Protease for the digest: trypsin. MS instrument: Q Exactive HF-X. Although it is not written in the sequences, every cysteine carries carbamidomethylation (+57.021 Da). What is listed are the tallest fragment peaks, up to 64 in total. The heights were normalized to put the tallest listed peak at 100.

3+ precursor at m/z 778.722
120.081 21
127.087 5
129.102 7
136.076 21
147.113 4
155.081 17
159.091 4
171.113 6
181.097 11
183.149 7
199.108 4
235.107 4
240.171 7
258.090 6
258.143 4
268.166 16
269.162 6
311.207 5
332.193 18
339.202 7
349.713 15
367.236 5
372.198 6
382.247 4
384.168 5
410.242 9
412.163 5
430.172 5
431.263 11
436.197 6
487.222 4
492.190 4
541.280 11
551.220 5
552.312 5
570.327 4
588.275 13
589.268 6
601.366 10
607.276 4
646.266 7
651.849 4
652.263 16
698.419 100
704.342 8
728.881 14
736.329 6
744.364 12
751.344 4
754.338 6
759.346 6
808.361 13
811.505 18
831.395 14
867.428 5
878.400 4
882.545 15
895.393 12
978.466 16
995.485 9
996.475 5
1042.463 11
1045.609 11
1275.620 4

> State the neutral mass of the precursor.
2333.144 Da [(m/z − 1.00728) × 3].

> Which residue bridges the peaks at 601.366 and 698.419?
The residue mass of proline (P) is 97.053, which matches the gap of 97.053.

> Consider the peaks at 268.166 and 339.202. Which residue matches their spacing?
The gap equals 71.036 and corresponds to alanine (A), which has a residue mass of 71.037.

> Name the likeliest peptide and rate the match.
GPIAAMYSSPGPCYALPGLVGQK (0.99)

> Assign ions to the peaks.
{"127.087": "a2", "129.102": "y1-H2O", "136.076": "Y immonium", "147.113": "y1", "155.081": "b2", "235.107": "YA internal", "240.171": "a3", "258.090": "PC internal", "258.143": "y2-NH3", "268.166": "b3", "311.207": "a4", "332.193": "y3", "339.202": "b4", "349.713": "y7²⁺", "367.236": "PGLV internal", "382.247": "a5", "410.242": "b5", "412.163": "PGPC internal", "431.263": "y4", "492.190": "PCYA internal", "541.280": "b6", "552.312": "PGLVGQ internal", "601.366": "y6", "646.266": "PGPCYA internal", "651.849": "y12²⁺", "698.419": "y7", "704.342": "b7", "728.881": "y14²⁺", "811.505": "y8", "878.400": "b9", "882.545": "y9", "1045.609": "y10"}
Apparently also in the isolation window: LGSEGYFIQPTVFSGVTDNM[+15.9949]R [z=3] - b2 171.113, y3 436.197, y4 551.220, b6 607.276, y6 751.344, b7 754.338, y7 808.361, b8 867.428, y8 895.393, b9 995.485, y9 1042.463